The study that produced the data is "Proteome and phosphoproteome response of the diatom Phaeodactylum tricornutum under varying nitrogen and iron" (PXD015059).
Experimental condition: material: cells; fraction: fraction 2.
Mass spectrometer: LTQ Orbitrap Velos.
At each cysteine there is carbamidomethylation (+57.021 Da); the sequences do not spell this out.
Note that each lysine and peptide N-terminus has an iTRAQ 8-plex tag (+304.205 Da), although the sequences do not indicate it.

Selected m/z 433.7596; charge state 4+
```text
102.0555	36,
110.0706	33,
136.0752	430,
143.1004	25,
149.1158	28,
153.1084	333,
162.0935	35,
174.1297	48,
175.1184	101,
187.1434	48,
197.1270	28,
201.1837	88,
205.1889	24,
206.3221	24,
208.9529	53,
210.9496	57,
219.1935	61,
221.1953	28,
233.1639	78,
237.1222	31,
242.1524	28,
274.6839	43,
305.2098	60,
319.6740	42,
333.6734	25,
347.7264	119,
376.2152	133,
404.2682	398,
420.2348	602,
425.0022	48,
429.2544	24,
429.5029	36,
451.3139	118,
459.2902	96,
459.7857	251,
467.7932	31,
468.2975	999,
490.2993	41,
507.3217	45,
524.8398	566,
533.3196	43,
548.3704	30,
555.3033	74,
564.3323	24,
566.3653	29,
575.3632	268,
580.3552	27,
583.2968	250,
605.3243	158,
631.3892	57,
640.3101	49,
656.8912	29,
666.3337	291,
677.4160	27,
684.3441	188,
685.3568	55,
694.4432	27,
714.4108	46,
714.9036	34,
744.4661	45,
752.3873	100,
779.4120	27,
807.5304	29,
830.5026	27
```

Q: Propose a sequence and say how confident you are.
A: DYTIQLSKR - almost certain, 99%

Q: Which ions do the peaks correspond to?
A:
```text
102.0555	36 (?),
110.0706	33 (?),
136.0752	430 (imm(Y)),
143.1004	25 (?),
149.1158	28 (?),
153.1084	333 (?),
162.0935	35 (?),
174.1297	48 (?),
175.1184	101 (y1),
187.1434	48 (?),
197.1270	28 (?),
201.1837	88 (?),
205.1889	24 (?),
206.3221	24 (?),
208.9529	53 (?),
210.9496	57 (?),
219.1935	61 (?),
221.1953	28 (?),
233.1639	78 (?),
237.1222	31 (?),
242.1524	28 (internal IQ),
274.6839	43 (?),
305.2098	60 (whole tag),
319.6740	42 (?),
333.6734	25 (?),
347.7264	119 (y3^2),
376.2152	133 (?),
404.2682	398 (y4^2),
420.2348	602 (b1),
425.0022	48 (?),
429.2544	24 (prec-H2O^4),
429.5029	36 (prec-NH3^4),
451.3139	118 (?),
459.2902	96 (y5-H2O^2),
459.7857	251 (y5-NH3^2),
467.7932	31 (?),
468.2975	999 (y5^2),
490.2993	41 (?),
507.3217	45 (?),
524.8398	566 (y6^2),
533.3196	43 (?),
548.3704	30 (?),
555.3033	74 (a2),
564.3323	24 (?),
566.3653	29 (y7-H2O^2),
575.3632	268 (y7^2),
580.3552	27 (?),
583.2968	250 (b2),
605.3243	158 (?),
631.3892	57 (?),
640.3101	49 (?),
656.8912	29 (y8^2),
666.3337	291 (b3-H2O),
677.4160	27 (y3-NH3),
684.3441	188 (b3),
685.3568	55 (b3 iso1),
694.4432	27 (y3),
714.4108	46 (?),
714.9036	34 (?),
744.4661	45 (?),
752.3873	100 (?),
779.4120	27 (b4-H2O),
807.5304	29 (y4),
830.5026	27 (?)
```

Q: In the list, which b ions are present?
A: b1, b2 and b3.